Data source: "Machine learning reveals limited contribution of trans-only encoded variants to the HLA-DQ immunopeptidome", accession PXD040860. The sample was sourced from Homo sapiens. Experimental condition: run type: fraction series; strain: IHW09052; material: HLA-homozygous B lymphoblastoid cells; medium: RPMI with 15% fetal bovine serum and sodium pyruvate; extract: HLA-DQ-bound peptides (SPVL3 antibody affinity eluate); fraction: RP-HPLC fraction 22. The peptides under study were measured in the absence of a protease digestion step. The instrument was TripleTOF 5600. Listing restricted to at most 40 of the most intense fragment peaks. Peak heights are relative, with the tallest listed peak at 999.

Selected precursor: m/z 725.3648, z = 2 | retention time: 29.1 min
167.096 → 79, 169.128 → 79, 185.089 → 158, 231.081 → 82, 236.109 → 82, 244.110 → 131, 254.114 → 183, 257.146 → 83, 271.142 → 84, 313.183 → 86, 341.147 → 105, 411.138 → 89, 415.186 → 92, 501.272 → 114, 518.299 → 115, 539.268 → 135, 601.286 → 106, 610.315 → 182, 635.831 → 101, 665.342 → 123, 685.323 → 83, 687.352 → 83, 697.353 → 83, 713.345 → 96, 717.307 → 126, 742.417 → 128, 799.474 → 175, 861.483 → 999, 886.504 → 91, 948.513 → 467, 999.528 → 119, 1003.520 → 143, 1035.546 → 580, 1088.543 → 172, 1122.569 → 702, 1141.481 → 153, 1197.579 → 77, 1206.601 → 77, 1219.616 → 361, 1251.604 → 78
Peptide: [Acetyl]-TSPSSSPVFRLET [0.99]
Mods: acetylation on the N-terminus; Chemical formula: C63H100N16O23; Theoretical neutral mass: 1448.7147 Da; Share of listed intensity explained: 54%; Bonds covered: 7 of 12; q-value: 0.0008; Protein's organism: Homo sapiens
Fragment matches:
167.096 → 79 "none", 169.128 → 79 "none", 185.089 → 158 "none", 231.081 → 82 "none", 236.109 → 82 "none", 244.110 → 131 "none", 254.114 → 183 "none", 257.146 → 83 "none", 271.142 → 84 "none", 313.183 → 86 "none", 341.147 → 105 "none", 411.138 → 89 "none", 415.186 → 92 "b_4", 501.272 → 114 "y_4-NH3", 518.299 → 115 "y_4", 539.268 → 135 "none", 601.286 → 106 "none", 610.315 → 182 "y_11^2+", 635.831 → 101 "none", 665.342 → 123 "none", 685.323 → 83 "none", 687.352 → 83 "none", 697.353 → 83 "none", 713.345 → 96 "none", 717.307 → 126 "none", 742.417 → 128 "none", 799.474 → 175 "none", 861.483 → 999 "y_7", 886.504 → 91 "none", 948.513 → 467 "y_8", 999.528 → 119 "none", 1003.520 → 143 "none", 1035.546 → 580 "y_9", 1088.543 → 172 "b_10", 1122.569 → 702 "y_10", 1141.481 → 153 "none", 1197.579 → 77 "none", 1206.601 → 77 "none", 1219.616 → 361 "y_11", 1251.604 → 78 "none"